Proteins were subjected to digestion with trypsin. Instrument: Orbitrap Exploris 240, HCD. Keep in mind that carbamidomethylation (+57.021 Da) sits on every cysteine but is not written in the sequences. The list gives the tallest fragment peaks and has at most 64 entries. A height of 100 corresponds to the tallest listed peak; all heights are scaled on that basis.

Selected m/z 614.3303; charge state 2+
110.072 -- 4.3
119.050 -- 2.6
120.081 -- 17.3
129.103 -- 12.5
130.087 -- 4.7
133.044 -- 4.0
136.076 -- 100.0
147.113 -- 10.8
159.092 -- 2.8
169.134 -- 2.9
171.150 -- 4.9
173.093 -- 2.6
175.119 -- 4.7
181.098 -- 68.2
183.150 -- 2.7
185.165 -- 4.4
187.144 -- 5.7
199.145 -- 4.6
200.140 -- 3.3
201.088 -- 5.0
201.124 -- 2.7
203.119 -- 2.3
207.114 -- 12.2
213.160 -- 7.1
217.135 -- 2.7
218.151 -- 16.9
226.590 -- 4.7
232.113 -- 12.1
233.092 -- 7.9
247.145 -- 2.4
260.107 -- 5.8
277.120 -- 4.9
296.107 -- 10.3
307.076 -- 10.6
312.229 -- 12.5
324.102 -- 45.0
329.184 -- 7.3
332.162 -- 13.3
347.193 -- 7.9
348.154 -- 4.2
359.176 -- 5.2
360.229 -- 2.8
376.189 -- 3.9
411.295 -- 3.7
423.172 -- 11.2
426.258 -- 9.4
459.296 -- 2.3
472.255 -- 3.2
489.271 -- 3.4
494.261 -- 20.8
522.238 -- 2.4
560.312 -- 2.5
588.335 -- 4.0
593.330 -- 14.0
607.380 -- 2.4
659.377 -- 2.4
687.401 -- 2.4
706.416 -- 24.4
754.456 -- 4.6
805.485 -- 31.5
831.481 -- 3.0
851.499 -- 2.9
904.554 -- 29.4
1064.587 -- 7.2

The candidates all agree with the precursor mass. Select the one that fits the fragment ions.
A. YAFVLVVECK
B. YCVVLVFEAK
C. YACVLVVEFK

Candidate B.

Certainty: very strong, 99%
Peak labels: 120.081 imm F, 129.103 y1-H2O, 130.087 y1-NH3, 133.044 imm C(cam), 136.076 imm Y, 147.113 y1, 171.150 int. VV-CO, 173.093 int. EA-CO, 185.165 int. VL-CO, 199.145 int. VV, 200.140 y2-H2O, 201.088 int. EA, 201.124 y2-NH3, 213.160 int. VL, 218.151 y2, 232.113 int. CV-CO, 247.145 int. VF, 260.107 int. CV, 277.120 int. FE, 296.107 a2, 312.229 int. VVL, 324.102 b2, 329.184 y3-H2O, 347.193 y3, 348.154 int. FEA, 359.176 int. CVV, 360.229 int. LVF, 376.189 int. VFE, 411.295 int. VVLV, 423.172 b3, 459.296 int. VLVF, 489.271 int. LVFE, 494.261 y4, 522.238 b4, 593.330 y5, 706.416 y6, 805.485 y7, 904.554 y8, 1064.587 y9